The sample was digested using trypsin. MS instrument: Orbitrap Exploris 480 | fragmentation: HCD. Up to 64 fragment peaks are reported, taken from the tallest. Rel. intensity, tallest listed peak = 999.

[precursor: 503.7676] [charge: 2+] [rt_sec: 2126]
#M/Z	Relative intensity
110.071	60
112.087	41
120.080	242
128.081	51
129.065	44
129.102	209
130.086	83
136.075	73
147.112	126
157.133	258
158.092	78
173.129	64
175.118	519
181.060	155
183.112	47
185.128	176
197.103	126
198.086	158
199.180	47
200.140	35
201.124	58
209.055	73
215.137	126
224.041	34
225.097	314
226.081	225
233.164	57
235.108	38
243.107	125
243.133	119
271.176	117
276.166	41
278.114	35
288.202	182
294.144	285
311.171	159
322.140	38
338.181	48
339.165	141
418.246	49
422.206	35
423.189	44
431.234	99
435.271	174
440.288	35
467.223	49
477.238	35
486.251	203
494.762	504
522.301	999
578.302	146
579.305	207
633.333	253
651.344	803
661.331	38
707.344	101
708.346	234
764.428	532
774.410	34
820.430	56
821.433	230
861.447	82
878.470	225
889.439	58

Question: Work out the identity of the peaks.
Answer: 175.118 is y1, 288.202 is y2, 435.271 is y3, 522.301 is y4, 651.344 is y5, 764.428 is y6, 878.470 is y7, 243.107 is b2, 158.092 is y1-NH3, 271.176 is y2-NH3, 418.246 is y3-NH3, 633.333 is y5-H2O, 861.447 is y7-NH3, 225.097 is b2-H2O, 226.081 is b2-NH3, 338.181 is b3-H2O, 339.165 is b3-NH3, 467.223 is b4-H2O, 494.762 is precursor-H2O 2+, 215.137 is int(LE-CO), 235.108 is int(SF), 243.133 is int(LE), 112.087 is imm R-NH3, 120.080 is imm F

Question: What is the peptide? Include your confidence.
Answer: QNLESFIR
Conf.: 0.99

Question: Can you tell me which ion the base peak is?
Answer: Assignment for m/z 522.301: y4, i.e. the last 4 residues (SFIR), charge 1+.

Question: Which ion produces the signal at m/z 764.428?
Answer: The ion y6 gives the peak at m/z 764.428; it corresponds to the last 6 residues (LESFIR), charge 1+.

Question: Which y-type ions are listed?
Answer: y1, y2, y3, y4, y5, y6 and y7.